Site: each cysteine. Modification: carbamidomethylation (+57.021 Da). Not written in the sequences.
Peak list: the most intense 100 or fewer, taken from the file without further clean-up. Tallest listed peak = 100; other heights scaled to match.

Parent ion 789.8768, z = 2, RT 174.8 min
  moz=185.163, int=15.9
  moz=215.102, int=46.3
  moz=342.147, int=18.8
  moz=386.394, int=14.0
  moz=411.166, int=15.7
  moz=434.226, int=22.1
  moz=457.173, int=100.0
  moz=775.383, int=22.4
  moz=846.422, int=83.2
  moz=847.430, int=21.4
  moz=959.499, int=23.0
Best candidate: [-17.0265]-QMVDYLANNLSEAK
Reliability: 90%
Molecular formula: C68H107N17O24S | Calculated monoisotopic mass: 1577.7396 Da | Error: -0.3 ppm | Explained intensity: 88% | Bond coverage: 6 of 13
Annotation: y4 434.226, y7 775.383, y8 846.422, y9 959.499, b3 342.147, b4 457.173, internal-VD 215.102, y8 isotope 847.430

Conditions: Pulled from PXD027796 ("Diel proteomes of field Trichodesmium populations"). The sample: organism: Trichodesmium; material: colonies of mixed morphology; setting: open ocean surface, subtropical Atlantic; extract: SDS protein extract, tryptic digest. Protease: trypsin. Instrument = Q Exactive HF.